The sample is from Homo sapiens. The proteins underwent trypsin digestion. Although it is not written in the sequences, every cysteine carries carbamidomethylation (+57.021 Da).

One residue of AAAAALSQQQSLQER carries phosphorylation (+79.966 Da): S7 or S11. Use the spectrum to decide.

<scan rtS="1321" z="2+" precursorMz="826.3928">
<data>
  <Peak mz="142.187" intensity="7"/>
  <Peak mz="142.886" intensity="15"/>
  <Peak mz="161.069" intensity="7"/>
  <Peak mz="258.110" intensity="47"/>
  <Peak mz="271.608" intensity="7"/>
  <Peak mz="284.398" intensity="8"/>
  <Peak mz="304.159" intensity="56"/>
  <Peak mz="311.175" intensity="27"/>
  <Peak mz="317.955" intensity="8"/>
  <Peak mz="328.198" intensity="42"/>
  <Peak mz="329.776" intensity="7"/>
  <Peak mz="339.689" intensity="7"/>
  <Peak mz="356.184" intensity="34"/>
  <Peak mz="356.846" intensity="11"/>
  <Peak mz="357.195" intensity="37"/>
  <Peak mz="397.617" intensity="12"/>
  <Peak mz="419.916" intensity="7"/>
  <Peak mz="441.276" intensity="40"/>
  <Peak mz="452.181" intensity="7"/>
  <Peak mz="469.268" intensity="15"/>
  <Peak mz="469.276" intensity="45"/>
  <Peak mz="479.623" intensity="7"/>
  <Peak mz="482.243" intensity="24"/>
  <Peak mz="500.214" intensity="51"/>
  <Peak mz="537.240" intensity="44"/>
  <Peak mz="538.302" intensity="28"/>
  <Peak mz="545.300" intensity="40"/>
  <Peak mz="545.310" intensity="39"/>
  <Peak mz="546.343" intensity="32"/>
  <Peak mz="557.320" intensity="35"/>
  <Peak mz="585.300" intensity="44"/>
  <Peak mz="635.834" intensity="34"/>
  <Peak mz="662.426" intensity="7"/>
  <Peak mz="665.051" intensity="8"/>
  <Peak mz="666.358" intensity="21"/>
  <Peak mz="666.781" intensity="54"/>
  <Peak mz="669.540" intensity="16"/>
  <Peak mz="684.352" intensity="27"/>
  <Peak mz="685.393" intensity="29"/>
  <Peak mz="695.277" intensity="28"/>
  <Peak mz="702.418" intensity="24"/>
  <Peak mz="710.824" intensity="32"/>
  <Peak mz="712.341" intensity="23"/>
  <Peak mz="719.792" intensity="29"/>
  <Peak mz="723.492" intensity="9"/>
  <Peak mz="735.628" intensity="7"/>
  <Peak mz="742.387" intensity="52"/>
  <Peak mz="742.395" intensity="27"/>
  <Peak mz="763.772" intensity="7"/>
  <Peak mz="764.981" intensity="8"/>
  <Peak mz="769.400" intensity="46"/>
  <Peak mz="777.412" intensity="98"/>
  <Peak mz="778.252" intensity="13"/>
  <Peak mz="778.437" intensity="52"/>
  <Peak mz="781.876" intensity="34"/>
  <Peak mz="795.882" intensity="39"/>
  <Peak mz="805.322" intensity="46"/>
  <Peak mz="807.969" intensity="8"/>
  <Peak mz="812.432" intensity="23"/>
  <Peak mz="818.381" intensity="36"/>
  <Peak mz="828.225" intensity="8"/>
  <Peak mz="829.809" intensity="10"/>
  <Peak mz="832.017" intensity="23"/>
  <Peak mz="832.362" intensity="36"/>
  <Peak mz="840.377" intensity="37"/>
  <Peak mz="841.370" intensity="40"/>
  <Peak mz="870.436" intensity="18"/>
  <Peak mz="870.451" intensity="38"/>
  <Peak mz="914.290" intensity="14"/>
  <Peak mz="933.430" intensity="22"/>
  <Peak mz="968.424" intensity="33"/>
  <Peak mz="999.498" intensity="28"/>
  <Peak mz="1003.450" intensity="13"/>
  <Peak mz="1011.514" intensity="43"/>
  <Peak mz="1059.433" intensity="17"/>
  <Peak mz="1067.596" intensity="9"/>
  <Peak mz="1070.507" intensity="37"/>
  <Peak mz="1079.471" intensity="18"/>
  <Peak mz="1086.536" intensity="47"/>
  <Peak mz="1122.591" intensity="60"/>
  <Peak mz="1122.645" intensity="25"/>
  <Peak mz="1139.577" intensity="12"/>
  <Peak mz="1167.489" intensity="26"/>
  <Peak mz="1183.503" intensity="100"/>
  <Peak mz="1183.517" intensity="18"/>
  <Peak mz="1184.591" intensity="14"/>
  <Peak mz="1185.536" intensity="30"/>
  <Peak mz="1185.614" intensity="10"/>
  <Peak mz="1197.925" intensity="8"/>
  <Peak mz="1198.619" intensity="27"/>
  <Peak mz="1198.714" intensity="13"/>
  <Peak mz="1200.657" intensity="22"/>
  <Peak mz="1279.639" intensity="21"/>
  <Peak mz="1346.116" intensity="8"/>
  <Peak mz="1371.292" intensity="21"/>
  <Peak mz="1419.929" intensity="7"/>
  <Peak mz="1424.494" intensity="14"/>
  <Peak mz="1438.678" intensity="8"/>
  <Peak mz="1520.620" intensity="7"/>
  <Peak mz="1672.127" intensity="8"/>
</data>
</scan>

The site is S11, and the peptide is written AAAAALSQQQS(ph)LQER. Compatible with b9 at 812.432, y6 at 840.377 and y7 at 968.424: S11. Not compatible: S7.

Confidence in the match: 99%
Annotated peaks:
- y2 +ER, 304.16
- y4 +LQ, 545.30
- y6 +QS(ph), 840.38
- y7 +Q, 968.42
- y9 +SQ, 1183.52
- y12 +AAL, 1438.68
- b6, 469.28
- b9 +SQQ, 812.43
- y5-NH3, 695.28
- y6-H3PO4, 742.39
- y7-H3PO4, 870.44
- y8-NH3, 1079.47
- y10-H3PO4, 1198.62
- y12-H2O++, 710.82
- y14-H2O++, 781.88
- b7-H2O, 538.30
- b8-H2O, 666.36
- b12-H3PO4, 1122.59
- parent-H3PO4++, 777.41